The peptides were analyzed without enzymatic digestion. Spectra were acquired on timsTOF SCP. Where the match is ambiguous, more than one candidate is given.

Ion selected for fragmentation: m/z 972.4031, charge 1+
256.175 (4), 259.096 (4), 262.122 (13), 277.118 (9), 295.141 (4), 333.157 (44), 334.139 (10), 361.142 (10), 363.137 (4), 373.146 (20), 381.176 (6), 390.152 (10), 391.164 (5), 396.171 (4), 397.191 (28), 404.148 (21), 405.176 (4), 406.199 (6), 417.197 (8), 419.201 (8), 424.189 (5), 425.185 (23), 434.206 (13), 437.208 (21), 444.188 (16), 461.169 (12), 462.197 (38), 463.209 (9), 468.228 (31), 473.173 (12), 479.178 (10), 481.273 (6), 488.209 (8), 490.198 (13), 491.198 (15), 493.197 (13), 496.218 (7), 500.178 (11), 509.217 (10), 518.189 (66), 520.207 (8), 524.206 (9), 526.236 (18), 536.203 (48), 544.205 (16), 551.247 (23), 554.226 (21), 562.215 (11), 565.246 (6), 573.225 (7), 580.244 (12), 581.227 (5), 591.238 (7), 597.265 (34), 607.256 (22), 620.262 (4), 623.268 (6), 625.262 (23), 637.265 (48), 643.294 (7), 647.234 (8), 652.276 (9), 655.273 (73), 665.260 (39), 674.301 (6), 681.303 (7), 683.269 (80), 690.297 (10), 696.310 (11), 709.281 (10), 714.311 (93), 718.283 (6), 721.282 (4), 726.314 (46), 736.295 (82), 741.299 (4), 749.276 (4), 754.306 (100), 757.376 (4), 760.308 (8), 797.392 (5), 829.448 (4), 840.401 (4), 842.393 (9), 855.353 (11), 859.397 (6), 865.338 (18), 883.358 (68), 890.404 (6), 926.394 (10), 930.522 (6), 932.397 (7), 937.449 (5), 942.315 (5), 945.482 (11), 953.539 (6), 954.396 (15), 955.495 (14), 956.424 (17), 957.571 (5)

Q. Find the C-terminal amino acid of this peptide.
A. A = alanine.

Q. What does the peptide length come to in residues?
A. 9 residues long.

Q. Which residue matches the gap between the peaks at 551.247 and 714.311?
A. Peak-to-peak difference 163.064; matches tyrosine (Y), residue mass 163.063.

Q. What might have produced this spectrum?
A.
* EEYGGFAEA (confidence 0.99)

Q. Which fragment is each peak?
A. 259.096 is b2 | 262.122 is int(GGF) | 333.157 is int(GGFA) | 405.176 is int(GFAE) | 425.185 is int(YGGF) | 437.208 is y4 | 461.169 is b4-18 | 479.178 is b4 | 518.189 is b5-18 | 536.203 is b5 | 551.247 is y6 | 655.273 is a6 | 665.260 is b6-18 | 683.269 is b6 | 714.311 is y7 | 726.314 is a7 | 736.295 is b7-18 | 754.306 is b7 | 865.338 is b8-18